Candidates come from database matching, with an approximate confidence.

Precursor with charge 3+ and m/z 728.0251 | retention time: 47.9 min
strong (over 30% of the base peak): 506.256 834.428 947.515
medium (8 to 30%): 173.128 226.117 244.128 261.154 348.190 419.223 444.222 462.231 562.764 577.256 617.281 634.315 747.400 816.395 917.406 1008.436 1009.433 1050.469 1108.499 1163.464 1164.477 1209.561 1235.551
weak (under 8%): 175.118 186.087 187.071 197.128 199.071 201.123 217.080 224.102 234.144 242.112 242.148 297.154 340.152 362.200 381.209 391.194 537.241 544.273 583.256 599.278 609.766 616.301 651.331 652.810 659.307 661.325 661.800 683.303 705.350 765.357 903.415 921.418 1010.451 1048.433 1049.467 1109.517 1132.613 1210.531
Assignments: 834.428 y8 | 506.256 y5 | 947.515 y9 | 747.400 y7 | 1235.551 b11 | 634.315 y6 | 617.281 y6-NH3 | 816.395 b7-H2O | 462.231 b4 | 244.128 y2-NH3 | 419.223 y4 | 577.256 b5 | 261.154 y2 | 173.128 internal IS-CO | 1050.469 b9 | 444.222 b4-H2O | 616.301 y6-H2O | 921.418 b8 | 242.148 internal QI | 201.123 internal IS | 362.200 y3 | 391.194 internal DKF | 1132.613 y11 | 187.071 b2 | 705.350 b6 | 217.080 internal ES | 609.766 b11-NH3^2 | 903.415 b8-H2O | 297.154 b3-H2O | 186.087 internal GQ | 199.071 internal ES-H2O
Candidate: ADKFDKESEGQISLQSGTNK (99%)
Chemical formula: C91H148N26O36
Explained intensity: 64%
Cleavages seen: 14 of 19
Protein: Calponin (MEDL_50332, A0A8S3TXL1)
Residues: 14-33
Taxon: Mytilus edulis
Measured neutral mass: 2181.053 Da
Order taken from the database: A1-D2, K3-F4, E7-S8, G10-Q11, N19-K20

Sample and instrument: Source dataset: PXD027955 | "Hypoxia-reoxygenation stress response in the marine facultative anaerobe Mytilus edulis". Source species: Mytilus edulis. Sample details: material: digestive gland mitochondria; extract: phosphoprotein enrichment; treatment: hypoxia-reoxygenation (10 min anoxia, 15 min reoxygenation). The digesting enzyme was trypsin. These spectra were measured on Q Exactive.